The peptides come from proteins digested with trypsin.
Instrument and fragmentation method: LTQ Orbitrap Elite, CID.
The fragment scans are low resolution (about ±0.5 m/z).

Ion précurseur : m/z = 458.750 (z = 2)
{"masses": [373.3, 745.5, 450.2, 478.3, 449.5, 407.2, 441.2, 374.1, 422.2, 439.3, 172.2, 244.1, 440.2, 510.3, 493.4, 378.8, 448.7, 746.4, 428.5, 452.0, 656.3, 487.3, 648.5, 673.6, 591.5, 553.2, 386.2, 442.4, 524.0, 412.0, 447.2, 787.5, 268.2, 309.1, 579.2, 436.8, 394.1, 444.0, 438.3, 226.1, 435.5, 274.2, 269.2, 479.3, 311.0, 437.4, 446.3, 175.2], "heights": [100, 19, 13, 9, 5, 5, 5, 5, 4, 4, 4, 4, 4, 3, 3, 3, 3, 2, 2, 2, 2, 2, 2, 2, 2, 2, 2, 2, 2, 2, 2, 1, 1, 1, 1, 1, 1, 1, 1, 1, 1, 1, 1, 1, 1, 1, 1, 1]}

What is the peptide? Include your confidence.
GNPGIAYPK, 99%

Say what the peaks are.
373.3  y7 2+
745.5  y7
478.3  y4
407.2  y3
422.2  b5-NH3
439.3  b5
172.2  b2
244.1  y2
510.3  b6
493.4  b6-NH3
746.4  y7 M+1
656.3  b7-NH3
479.3  y4 M+1

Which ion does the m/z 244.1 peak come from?
The ion y2 gives the peak at m/z 244.1; it corresponds to the last 2 residues (PK), charge 1+.

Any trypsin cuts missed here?
Zero missed sites.

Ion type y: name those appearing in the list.
y2, y3, y4 and y7.